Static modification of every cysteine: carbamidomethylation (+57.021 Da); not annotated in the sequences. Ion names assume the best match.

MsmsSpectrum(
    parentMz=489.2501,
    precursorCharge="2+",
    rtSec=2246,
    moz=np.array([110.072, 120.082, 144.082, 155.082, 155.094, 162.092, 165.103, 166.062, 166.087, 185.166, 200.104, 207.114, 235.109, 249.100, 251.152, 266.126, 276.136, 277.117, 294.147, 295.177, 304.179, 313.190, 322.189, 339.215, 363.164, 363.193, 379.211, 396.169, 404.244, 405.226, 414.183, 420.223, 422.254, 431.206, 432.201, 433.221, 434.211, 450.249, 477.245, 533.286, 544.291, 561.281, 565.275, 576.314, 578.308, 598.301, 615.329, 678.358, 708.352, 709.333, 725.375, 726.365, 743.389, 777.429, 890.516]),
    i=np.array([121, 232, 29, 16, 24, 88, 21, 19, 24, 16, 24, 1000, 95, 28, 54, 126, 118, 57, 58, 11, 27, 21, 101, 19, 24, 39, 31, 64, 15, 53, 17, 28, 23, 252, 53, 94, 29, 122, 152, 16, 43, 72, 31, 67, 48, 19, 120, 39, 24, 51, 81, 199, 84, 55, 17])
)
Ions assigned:
* 110.07 = immonium H
* 120.08 = immonium F
* 166.09 = y1
* 200.10 = int QA
* 207.11 = a2
* 235.11 = b2
* 251.15 = int IH
* 266.13 = int HQ
* 276.14 = y2-H2O
* 277.12 = y2-NH3
* 294.15 = y2
* 313.19 = int QAI
* 322.19 = int AIH
* 379.21 = int IHQ
* 414.18 = y3-NH3
* 431.21 = y3
* 434.21 = b4
* 450.25 = int QAIH
* 544.29 = y4
* 598.30 = y5-NH3
* 615.33 = y5
* 726.37 = y6-NH3
* 743.39 = y6
Likeliest peptide: SFQAIHQF - 99%
Chemical formula: C46H64N12O12
Mass error: +9.2 ppm
Cleavages seen: 6 of 7
Taxon: Homo sapiens
Observed mass: 976.486 Da
Stretches of unproven order: S1-F2

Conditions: Organism of origin: Homo sapiens. Fragment ions were generated by HCD.